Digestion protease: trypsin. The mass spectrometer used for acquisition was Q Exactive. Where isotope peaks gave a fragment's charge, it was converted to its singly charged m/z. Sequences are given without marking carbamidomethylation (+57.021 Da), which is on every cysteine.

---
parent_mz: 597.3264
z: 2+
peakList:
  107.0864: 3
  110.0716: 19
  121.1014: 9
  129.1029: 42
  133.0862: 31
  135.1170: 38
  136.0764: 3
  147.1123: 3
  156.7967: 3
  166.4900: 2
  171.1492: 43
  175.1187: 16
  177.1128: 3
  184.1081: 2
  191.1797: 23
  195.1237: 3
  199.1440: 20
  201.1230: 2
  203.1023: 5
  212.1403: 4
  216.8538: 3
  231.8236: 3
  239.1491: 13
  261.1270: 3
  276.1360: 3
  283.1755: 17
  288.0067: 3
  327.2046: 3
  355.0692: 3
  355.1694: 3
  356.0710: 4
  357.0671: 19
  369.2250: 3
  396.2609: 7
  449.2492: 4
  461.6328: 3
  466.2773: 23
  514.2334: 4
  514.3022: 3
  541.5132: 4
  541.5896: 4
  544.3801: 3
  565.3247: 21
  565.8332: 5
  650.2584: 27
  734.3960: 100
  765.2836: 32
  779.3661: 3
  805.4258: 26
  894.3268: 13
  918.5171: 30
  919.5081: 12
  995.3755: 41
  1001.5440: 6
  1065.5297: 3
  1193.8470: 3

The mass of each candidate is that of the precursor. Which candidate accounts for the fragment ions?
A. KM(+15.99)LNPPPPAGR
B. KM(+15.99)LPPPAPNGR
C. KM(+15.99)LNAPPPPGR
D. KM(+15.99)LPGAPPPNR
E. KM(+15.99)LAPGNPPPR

It's E: KM(+15.99)LAPGNPPPR.

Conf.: 0.99
Peak identities:
| m/z | ion |
|---|---|
| 175.1187 | y1+ |
| 369.2250 | y3+ |
| 466.2773 | y4+ |
| 734.3960 | y7+ |
| 805.4258 | y8+ |
| 918.5171 | y9+ |
| 276.1360 | b2+ |
| 449.2492 | y4-NH3+ |
| 212.1403 | b2-CH4SO+ |
| 396.2609 | b4-CH4SO+ |
| 565.3247 | parent-CH4SO++ |